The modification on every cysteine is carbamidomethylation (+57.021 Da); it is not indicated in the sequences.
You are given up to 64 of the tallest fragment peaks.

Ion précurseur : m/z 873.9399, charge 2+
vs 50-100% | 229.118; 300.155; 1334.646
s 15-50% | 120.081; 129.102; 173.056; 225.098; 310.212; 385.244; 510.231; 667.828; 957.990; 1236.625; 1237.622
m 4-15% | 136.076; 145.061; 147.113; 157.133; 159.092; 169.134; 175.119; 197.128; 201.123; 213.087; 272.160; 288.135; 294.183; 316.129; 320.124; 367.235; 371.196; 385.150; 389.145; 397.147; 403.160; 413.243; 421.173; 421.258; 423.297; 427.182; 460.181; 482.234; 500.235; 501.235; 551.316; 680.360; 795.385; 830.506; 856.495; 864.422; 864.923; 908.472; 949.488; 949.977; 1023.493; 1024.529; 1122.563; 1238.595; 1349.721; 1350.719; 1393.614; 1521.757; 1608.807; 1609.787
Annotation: 147.113 [y1], 294.183 [y2], 551.316 [y5], 680.360 [y6], 795.385 [y7], 908.472 [y8], 1023.493 [y9], 1122.563 [y10], 1334.646 [y12], 667.828 [y12++], 229.118 [b2], 300.155 [b3], 413.243 [b4], 129.102 [y1-H2O], 201.123 [a2], 272.160 [a3], 385.244 [a4], 145.061 [int. SG], 213.087 [int. PD], 427.182 [int. PDVD], 120.081 [immonium F]
Candidates:
1. LDAIPDVDIDESGIFK - almost certain
Mods: none
Elemental formula: C78H123N17O28
Calculated mass: 1745.8723 Da
Mass error: -4.1 ppm
Bond coverage: 11 of 15
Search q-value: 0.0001
Protein: 14 kDa phosphohistidine phosphatase (NEMVEDRAFT_v1g125085, A7SNS5)
Position in protein: 12-27
Taxon: Nematostella vectensis
Stretches of unproven order: L1-D2, P5-D6, S12-I14

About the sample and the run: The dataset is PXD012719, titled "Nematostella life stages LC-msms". The origin of the sample is Nematostella vectensis. Proteins were proteolysed with trypsin. Recorded with HCD fragmentation (instrument: Q Exactive).